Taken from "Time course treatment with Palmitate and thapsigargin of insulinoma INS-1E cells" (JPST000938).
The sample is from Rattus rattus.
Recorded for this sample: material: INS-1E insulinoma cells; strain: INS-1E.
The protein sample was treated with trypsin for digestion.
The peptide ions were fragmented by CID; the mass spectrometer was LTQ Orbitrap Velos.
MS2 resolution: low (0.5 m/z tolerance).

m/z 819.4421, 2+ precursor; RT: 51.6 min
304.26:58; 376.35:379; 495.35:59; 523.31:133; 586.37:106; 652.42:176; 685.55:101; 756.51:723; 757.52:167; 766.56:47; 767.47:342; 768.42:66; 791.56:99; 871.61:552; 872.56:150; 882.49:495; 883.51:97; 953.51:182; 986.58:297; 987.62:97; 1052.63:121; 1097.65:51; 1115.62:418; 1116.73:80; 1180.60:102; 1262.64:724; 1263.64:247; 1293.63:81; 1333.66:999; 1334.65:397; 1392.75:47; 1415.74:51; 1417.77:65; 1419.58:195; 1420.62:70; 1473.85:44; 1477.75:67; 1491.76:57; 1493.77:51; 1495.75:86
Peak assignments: 586.37 y5 | 685.55 y6 +V | 756.51 y7 +A | 871.61 y8 +D | 986.58 y9 +D | 1115.62 y10 +E | 1262.64 y11 +F | 376.35 b1 +[+304.2054]-A | 523.31 b2 +F | 652.42 b3 +E | 767.47 b4 +D | 882.49 b5 +D | 953.51 b6 +A | 1052.63 b7 +V | 1180.60 b8 +Q | 1293.63 b9 +L | 1392.75 b10 +V | 1097.65 y10-H2O | 495.35 a2 | 757.52 y7 13C | 768.42 b4 13C | 872.56 y8 13C | 883.51 b5 13C | 987.62 y9 13C | 1116.73 y10 13C | 1263.64 y11 13C
Plausible peptides: {"[+304.2054]-AFEDDAVQLVAR": "secure"}
PTMs: an iTRAQ 8-plex tag on the N-terminus; Chemical formula: C65[13C]7H116N19[15N]O23; Theoretical neutral mass: 1636.8727 Da; Precursor mass error: -1.9 ppm; Explained intensity: 72%; Cleavages seen: 10 of 11; Protein: Origin recognition complex subunit 1 (Orc1, Q80Z32); Protein positions: 686-697; Observed mass: 1636.870 Da; Order not fixed by the main ion series: A11-R12